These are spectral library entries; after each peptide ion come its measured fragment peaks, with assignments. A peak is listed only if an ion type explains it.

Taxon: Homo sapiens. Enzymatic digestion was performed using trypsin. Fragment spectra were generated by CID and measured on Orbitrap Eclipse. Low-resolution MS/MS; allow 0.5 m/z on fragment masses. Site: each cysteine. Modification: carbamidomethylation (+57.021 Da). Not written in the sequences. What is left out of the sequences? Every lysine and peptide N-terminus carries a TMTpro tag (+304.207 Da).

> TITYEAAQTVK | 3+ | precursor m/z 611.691
451.4; 0.834 [y1]
452.4; 0.095 [y1 M+1]
456.8; 0.057 [b5²⁺]
492.3; 0.327 [b6²⁺]
527.8; 0.326 [b7²⁺]
550.4; 0.446 [y2]
591.8; 0.032 [b8²⁺]
620.3; 0.031 [b3]
633.5; 0.395 [b9-H2O²⁺ or y3-H2O]
642.4; 0.480 [b9²⁺]
651.4; 0.165 [y3]
682.9; 1.000 [b10-H2O²⁺]
692.0; 0.140 [b10²⁺]
912.6; 0.046 [b5]
983.6; 0.079 [b6]
1054.6; 0.121 [b7]
Reliability: very high, 99%

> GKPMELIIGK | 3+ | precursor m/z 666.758
397.7; 0.179 [b2²⁺]
451.3; 0.382 [y1]
508.4; 0.775 [y2]
509.4; 0.048 [y2 M+1]
576.4; 0.587 [b5²⁺]
602.8; 0.104 [y8²⁺]
621.5; 0.800 [y3]
622.5; 0.072 [y3 M+1]
633.0; 0.968 [b6²⁺]
689.4; 1.000 [b7²⁺]
734.6; 0.336 [y4]
746.1; 0.747 [b8²⁺]
774.5; 0.280 [b9²⁺]
794.6; 0.070 [b2]
819.1; 0.057 [y9²⁺]
847.6; 0.274 [y5]
891.8; 0.207 [b3]
892.6; 0.044 [b3 M+1]
1204.8; 0.151 [y8]
1205.7; 0.055 [y8 M+1]
Reliability: very high, 99%